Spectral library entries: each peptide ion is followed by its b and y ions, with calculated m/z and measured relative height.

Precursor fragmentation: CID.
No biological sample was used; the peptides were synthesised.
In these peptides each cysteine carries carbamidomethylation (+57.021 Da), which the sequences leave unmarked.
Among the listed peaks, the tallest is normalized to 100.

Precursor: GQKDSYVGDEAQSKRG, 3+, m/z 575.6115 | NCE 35
186.087 2 b2
232.140 2 y2
323.685 10 y6^2
360.235 3 y3
388.206 17 y7^2
429.209 5 b4
445.720 7 y8^2
447.267 14 y4
474.231 13 y9^2
475.714 3 b9^2
516.241 15 b5
523.765 13 y10^2
540.236 7 b10^2
605.297 7 y11^2
639.784 3 b12^2
646.363 8 y6
648.813 35 y12^2
679.305 4 b6
683.299 2 b13^2
706.326 100 y13^2
747.347 1 b14^2
770.374 86 y14^2
775.406 6 y7
778.373 6 b7
890.433 2 y8
947.454 8 y9
950.421 7 b9
1079.464 2 b10

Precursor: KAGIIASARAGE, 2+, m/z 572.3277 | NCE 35
200.139 4 b2
257.161 2 b3
370.245 19 b4
432.220 5 y4
434.772 7 b9^2
470.290 2 b10^2
483.329 18 b5
498.801 3 b11^2
503.257 9 y5
508.280 7 y11^2
554.366 20 b6
590.289 31 y6
641.398 3 b7
661.326 74 y7
712.435 4 b8
774.410 100 y8
868.536 1 b9
887.495 7 y9
944.516 43 y10
1015.553 43 y11

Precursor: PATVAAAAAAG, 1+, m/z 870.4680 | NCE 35
369.213 1 b4
431.225 1 y6
440.250 3 b5
502.262 2 y7
511.287 5 b6
582.325 10 b7
653.362 30 b8
702.378 2 y9
724.399 63 b9
795.436 100 b10

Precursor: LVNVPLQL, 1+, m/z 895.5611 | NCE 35
260.160 2 y2
327.203 3 b3
426.271 6 b4
470.297 100 y4
523.324 2 b5
569.366 7 y5
636.408 8 b6
683.409 9 y6
764.466 40 b7

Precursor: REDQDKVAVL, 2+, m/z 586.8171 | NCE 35
231.170 11 y2
286.151 4 b2
302.207 3 y3
386.732 3 y7^2
401.276 31 y4
436.217 41 b7^2
471.736 75 b8^2
508.767 2 y9^2
521.270 100 b9^2
529.371 31 y5
644.398 41 y6
772.456 38 y7
871.427 22 b7
942.464 20 b8